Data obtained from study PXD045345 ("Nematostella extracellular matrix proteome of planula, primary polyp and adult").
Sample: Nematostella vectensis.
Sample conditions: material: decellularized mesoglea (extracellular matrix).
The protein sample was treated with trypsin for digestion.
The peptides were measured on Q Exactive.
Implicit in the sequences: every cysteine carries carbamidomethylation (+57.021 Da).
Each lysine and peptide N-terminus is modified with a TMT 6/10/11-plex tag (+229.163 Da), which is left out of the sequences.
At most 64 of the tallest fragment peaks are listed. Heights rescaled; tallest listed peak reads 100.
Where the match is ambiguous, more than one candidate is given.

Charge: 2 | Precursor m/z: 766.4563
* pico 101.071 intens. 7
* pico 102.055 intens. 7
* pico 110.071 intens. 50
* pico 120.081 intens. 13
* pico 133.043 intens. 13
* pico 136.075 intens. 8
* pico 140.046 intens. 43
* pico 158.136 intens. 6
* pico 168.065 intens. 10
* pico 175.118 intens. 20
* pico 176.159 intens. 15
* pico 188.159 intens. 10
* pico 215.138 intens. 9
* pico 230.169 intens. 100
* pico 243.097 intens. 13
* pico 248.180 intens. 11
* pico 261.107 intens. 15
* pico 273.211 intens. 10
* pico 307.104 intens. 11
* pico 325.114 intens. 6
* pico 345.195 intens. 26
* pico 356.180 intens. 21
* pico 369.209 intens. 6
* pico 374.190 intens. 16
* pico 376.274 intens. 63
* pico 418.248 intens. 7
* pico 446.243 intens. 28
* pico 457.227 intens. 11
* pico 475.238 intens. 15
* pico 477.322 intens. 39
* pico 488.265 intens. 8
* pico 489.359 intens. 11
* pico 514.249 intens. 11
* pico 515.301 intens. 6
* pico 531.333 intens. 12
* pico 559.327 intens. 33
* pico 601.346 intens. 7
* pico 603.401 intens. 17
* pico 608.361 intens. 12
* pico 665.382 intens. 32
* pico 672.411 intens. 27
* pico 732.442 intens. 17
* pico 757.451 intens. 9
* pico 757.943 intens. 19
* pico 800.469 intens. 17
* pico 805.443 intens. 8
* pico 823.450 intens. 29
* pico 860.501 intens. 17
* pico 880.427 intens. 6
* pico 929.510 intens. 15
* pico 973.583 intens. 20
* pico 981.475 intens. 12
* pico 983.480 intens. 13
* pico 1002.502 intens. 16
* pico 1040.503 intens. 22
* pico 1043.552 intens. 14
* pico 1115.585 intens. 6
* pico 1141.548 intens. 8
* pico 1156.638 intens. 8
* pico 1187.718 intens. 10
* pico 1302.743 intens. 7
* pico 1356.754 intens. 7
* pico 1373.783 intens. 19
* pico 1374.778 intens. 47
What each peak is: cleaved tag = 230.169; y1 = 376.274; b3 = 559.327; b2 = 446.243; b4 = 672.411; b1 = 345.195; y6 = 973.583; parent-NH3++ = 757.943; y3 = 603.401; y4 = 732.442; b5 = 800.469; y5 = 860.501; b6 = 929.510; b7 = 1043.552; a3 = 531.333; y2 = 489.359; y8 = 1187.718; parent-H2O++ = 757.451; b8 = 1156.638; Imm-E = 102.055; a2 = 418.248; Imm-Q = 101.071
Rank 1: DTILQENLK, 0.99
Formula: C62[13C]8H120N14[15N]2O21; Calculated mass: 1530.9023 Da; Explained intensity: 43%; Bond coverage: 8 of 8; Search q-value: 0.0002; Protein: Uncharacterized protein (NEMVEDRAFT_v1g234118, A7RKI8); Species: Nematostella vectensis; Neutral mass: 1530.898 Da; Residues whose order the peaks leave open: none